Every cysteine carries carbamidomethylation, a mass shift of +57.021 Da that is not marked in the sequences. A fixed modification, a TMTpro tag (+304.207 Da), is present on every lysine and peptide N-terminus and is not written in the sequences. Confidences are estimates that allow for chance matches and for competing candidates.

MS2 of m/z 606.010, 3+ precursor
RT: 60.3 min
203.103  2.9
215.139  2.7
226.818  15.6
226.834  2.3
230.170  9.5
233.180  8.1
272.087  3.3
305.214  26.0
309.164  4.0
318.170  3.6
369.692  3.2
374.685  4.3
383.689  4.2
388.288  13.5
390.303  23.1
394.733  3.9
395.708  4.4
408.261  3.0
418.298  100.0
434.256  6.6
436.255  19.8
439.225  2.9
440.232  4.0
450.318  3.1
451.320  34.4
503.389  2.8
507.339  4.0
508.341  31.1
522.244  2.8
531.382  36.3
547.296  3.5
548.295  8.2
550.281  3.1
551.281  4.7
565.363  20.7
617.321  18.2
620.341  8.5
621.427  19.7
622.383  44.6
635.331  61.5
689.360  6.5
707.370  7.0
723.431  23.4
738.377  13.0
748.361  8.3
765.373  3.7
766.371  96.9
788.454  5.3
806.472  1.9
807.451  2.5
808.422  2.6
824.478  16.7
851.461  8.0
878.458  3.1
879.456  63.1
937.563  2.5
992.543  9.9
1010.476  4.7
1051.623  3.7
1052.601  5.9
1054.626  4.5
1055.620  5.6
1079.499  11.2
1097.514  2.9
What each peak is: 451.320 = y1 +K, 565.363 = y2 +N, 622.383 = y3 +G, 723.431 = y4 +T, 824.478 = y5 +T, 937.563 = y6 +L, 434.256 = b1 +E, 548.295 = b2 +N, 635.331 = b3 +S, 766.371 = b4 +M, 879.456 = b5 +L, 992.543 = b6 +L, 806.472 = y5-H2O, 807.451 = y5-NH3, 617.321 = b3-H2O, 748.361 = b4-H2O, 738.377 = a4, 851.461 = a5, 203.103 = internal-TT, 215.139 = internal-LT, 305.214 = tag ion
Interpretation: ENSMLLTTGNK
Assignment confidence: confident, 99%
Chemical formula: C65[13C]14H136N16[15N]4O25S
Bonds covered: 10 of 10

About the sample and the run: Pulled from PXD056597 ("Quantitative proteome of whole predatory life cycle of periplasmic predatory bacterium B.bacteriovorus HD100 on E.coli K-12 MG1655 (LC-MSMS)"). Sample organism: Bdellovibrio bacteriovorus HD100. Recorded for this sample: strain: HD100 and K-12 MG1655; material: cell pellet; genotype: wild type; medium: Ca/HEPES buffer. Proteins were proteolysed with trypsin. Instrument = Orbitrap Fusion Lumos.